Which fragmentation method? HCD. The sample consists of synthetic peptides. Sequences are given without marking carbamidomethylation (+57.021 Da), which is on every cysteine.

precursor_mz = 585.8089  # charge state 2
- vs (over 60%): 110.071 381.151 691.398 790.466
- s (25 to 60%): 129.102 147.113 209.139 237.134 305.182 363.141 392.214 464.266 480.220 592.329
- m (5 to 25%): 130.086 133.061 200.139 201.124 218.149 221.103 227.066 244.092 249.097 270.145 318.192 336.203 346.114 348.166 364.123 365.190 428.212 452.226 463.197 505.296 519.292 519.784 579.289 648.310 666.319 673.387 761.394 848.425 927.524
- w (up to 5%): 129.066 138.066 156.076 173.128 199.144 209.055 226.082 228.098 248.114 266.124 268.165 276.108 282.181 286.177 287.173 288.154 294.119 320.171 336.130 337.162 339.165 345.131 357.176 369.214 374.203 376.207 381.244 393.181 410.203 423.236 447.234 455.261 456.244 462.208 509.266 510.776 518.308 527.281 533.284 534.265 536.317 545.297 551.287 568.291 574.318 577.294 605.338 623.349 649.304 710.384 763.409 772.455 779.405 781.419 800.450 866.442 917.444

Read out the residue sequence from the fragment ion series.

From precursor m/z 585.8089 and charge 2+, the neutral mass comes to 1169.603 Da.

y-ion ladder, read starting at the C-terminus, from H2O plus a proton (19.018):
y1 147.113: +128.095 = K
y2 218.149: +71.036 = A
y3 305.182: +87.033 = S
y4 392.214: +87.032 = S
y5 505.296: +113.082 = L/I
y6 592.329: +87.033 = S
y7 691.398: +99.069 = V
y8 790.466: +99.068 = V
y9 927.524: +137.058 = H
Last y ion to whole peptide (MH+): 243.09 = perhaps D + Q, or E + N, or G + W (order unknown)

Starting from a proton (1.007), the b series reads from the N-terminus:
b2 244.092: +243.085 = perhaps D + Q, or E + N, or G + W (order unknown)
b3 381.151: +137.059 = H
b4 480.220: +99.069 = V
b5 579.289: +99.069 = V
b6 666.319: +87.030 = S
b7 779.405: +113.086 = L/I
b8 866.442: +87.037 = S
Gap from the last b ion to MH+ - H2O: 286.16 = an open gap

Result: [243.085]HVVSLSSAK, incomplete where a mass is shown. Each L may be isoleucine.

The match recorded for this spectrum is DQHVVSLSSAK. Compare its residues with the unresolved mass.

243.085 = DQ (calculated 243.086)
Calculated mass 1169.604 Da; observed 1169.603 Da.

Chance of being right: 0.99
Interpreted peaks:
ion	m/z
immonium H	110.071
y1-H2O	129.102
y1-NH3	130.086
y1	147.113
int VV	199.144
y2-H2O	200.139
y2-NH3	201.124
int HV-CO	209.139
y2	218.149
b2-H2O	226.082
b2-NH3	227.066
int HV	237.134
b2	244.092
int QH	266.124
int VVS-H2O	268.165
int VVS	286.177
y3-H2O	287.173
y3-NH3	288.154
y3	305.182
int HVV	336.203
b3-H2O	363.141
b3-NH3	364.123
int QHV	365.190
y4-H2O	374.203
b3	381.151
y4	392.214
int HVVS	423.236
a4	452.226
y9-H2O++	455.261
b4-H2O	462.208
b4-NH3	463.197
y9++	464.266
b4	480.220
y5	505.296
y10-H2O++	519.292
y10-NH3++	519.784
y6-H2O	574.318
parent-NH3++	577.294
b5	579.289
y6	592.329
b6-H2O	648.310
b6	666.319
y7-H2O	673.387
y7	691.398
b7-H2O	761.394
y8-H2O	772.455
b7	779.405
y8	790.466
b8-H2O	848.425
b8	866.442
y9	927.524